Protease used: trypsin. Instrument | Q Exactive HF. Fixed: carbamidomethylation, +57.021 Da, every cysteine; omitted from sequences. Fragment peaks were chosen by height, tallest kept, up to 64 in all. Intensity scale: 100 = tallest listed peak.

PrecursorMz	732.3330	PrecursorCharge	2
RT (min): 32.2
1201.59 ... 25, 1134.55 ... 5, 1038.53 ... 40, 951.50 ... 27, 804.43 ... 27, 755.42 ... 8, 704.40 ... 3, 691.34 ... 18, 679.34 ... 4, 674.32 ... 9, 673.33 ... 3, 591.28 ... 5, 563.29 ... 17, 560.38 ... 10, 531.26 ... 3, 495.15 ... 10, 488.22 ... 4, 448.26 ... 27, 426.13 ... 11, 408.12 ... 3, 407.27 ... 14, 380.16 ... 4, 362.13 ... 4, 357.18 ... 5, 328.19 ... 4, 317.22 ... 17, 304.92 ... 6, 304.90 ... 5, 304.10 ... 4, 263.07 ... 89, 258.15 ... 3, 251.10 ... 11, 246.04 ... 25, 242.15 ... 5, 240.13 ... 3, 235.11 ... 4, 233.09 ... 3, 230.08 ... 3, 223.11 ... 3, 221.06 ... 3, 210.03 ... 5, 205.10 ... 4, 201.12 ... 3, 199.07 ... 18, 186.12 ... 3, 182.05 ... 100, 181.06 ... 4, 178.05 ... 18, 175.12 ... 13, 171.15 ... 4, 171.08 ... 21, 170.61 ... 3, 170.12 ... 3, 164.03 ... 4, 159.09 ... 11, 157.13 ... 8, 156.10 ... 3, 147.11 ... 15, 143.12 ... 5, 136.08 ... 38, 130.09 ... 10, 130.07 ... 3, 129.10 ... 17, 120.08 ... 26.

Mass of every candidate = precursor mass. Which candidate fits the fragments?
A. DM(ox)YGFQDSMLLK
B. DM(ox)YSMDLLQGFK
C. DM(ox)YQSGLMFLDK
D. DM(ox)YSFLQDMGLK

D

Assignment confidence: 99%
Identified fragments: 120.08 is immonium F | 129.10 is y(1)-H2O | 130.09 is y(1)-NH3 | 136.08 is immonium Y | 147.11 is y(1) | 199.07 is b(2)-CH4SO | 223.11 is int. YS-CO | 233.09 is int. YS-H2O | 235.11 is int. SF | 242.15 is int. LQ | 251.10 is int. YS | 263.07 is b(2) | 304.10 is int. DMG | 317.22 is y(3) | 357.18 is int. LQD | 362.13 is b(3)-CH4SO | 408.12 is b(3)-H2O | 426.13 is b(3) | 448.26 is y(4) | 495.15 is b(4)-H2O | 563.29 is y(5) | 673.33 is y(6)-H2O | 674.32 is y(6)-NH3 | 691.34 is y(6) | 804.43 is y(7) | 951.50 is y(8) | 1038.53 is y(9) | 1201.59 is y(10)